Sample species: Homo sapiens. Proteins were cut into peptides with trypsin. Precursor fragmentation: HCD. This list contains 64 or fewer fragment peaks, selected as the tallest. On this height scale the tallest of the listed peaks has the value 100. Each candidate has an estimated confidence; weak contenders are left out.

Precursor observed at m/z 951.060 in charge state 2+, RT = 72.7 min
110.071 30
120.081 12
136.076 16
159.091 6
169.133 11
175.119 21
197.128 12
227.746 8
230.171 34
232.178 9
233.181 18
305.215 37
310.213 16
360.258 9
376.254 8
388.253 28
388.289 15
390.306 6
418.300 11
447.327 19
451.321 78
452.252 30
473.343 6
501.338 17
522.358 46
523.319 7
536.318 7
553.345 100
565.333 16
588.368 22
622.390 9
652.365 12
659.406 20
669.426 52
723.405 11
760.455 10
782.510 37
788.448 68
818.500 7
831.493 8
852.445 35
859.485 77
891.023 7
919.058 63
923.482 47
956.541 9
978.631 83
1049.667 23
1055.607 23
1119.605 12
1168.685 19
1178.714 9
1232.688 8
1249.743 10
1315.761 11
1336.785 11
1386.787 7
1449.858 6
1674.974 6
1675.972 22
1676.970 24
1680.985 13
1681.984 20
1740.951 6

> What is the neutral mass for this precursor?
A neutral mass of 1900.105 Da follows from (m/z − 1.00728) × 2.

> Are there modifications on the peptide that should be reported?
Yes, this peptide has a TMTpro tag on the N-terminus, oxidation on M1 and a TMTpro tag on K12.

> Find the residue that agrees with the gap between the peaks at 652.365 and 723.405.
It works out to 71.040, which fits alanine (A) (residue mass 71.037).

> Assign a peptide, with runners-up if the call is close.
[TMTpro]-M[Oxidation]ISAEAPVLFAK[TMTpro] (confidence 0.99)

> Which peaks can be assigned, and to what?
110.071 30 ?
120.081 12 F immonium
136.076 16 ?
159.091 6 ?
169.133 11 ?
175.119 21 ?
197.128 12 ?
227.746 8 ?
230.171 34 ?
232.178 9 ?
233.181 18 ?
305.215 37 cleaved tag
310.213 16 int. PVL
360.258 9 ?
376.254 8 ?
388.253 28 ?
388.289 15 ?
390.306 6 ?
418.300 11 ?
447.327 19 ?
451.321 78 y1
452.252 30 b1
473.343 6 ?
501.338 17 b2-CH4SO
522.358 46 y2
523.319 7 ?
536.318 7 ?
553.345 100 ?
565.333 16 b2
588.368 22 b3-CH4SO
622.390 9 ?
652.365 12 b3
659.406 20 b4-CH4SO
669.426 52 y3
723.405 11 b4
760.455 10 ?
782.510 37 y4
788.448 68 b5-CH4SO
818.500 7 ?
831.493 8 ?
852.445 35 b5
859.485 77 b6-CH4SO
891.023 7 ?
919.058 63 precursor-CH4SO 2+
923.482 47 b6
956.541 9 b7-CH4SO
978.631 83 y6
1049.667 23 y7
1055.607 23 b8-CH4SO
1119.605 12 b8
1168.685 19 b9-CH4SO
1178.714 9 y8
1232.688 8 b9
1249.743 10 y9
1315.761 11 b10-CH4SO
1336.785 11 y10
1386.787 7 b11-CH4SO
1449.858 6 y11
1674.974 6 ?
1675.972 22 ?
1676.970 24 ?
1680.985 13 ?
1681.984 20 ?
1740.951 6 ?